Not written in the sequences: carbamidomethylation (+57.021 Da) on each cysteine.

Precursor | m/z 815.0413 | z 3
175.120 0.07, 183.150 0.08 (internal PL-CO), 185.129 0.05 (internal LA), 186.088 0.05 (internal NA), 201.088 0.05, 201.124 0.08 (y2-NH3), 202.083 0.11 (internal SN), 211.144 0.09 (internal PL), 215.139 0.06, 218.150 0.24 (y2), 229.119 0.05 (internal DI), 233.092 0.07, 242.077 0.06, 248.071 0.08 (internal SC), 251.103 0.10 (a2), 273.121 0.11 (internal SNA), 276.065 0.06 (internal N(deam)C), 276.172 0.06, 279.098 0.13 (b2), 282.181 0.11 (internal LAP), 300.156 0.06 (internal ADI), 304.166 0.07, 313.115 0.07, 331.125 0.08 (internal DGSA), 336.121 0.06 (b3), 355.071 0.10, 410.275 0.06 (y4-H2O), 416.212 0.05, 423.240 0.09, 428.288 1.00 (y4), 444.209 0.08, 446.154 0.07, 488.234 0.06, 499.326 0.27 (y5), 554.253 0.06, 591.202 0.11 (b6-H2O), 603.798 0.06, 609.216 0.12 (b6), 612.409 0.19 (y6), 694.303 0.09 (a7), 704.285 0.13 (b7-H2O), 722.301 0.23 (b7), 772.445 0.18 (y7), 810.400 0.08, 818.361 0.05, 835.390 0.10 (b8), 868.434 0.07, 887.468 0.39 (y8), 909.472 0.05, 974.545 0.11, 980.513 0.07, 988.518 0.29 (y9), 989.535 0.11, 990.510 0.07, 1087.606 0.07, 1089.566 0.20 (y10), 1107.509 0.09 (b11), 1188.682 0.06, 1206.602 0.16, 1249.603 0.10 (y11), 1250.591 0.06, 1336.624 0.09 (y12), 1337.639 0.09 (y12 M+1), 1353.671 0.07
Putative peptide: YDGSADIISNASCTTN(deam)CLAPLAK, probability 99%
Modified residues: deamidation on N16; Chemical formula: C101H163N27O39S2; Calculated monoisotopic mass: 2442.1043 Da; Intensity explained: 71%; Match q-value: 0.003; Organism: Gibberella zeae; Order not shown by the fragments: Y1-D2, S4-D6, S9-A11, P20-L21, A22-K23

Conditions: Source organism: Fusarium graminearum. Sample conditions: extract: stress granule-enriched fraction. Enzymatic digestion was performed using trypsin. The measurements were made on Q Exactive.